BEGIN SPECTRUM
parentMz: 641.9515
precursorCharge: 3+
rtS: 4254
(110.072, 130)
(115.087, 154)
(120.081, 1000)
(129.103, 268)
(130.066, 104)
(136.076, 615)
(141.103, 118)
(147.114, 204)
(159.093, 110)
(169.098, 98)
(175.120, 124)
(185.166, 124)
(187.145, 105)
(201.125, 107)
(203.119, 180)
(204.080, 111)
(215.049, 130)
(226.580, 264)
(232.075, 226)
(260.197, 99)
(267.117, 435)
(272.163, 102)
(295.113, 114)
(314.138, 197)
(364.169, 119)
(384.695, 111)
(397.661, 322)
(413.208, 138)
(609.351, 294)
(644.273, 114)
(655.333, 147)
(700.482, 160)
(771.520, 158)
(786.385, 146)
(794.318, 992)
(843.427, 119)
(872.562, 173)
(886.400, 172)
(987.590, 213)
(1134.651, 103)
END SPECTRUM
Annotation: 147.114 is y1 +K, 364.169 is y3 +GC(+57.02), 794.318 is y6 +PW(+31.99)D, 397.661 is y6^2, 232.075 is b2 +AC(+57.02), 644.273 is b6, 886.400 is b8 +LE, 129.103 is y1-H2O, 204.080 is a2, 314.138 is PTD internal, 413.208 is PTDV internal, 655.333 is PTDVLE internal, 159.093 is W immonium
ID: AC(+57.02)PTDVLEMIPW(+31.99)DGC(+57.02)K
Chance of being right: 40%
Other possibilities: none
Precursor neutral mass: 1922.833 Da

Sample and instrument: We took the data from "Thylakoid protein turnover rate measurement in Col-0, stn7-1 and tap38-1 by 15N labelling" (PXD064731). Species: Arabidopsis thaliana. Proteins were digested with trypsin. Setup: Orbitrap Exploris 240, HCD.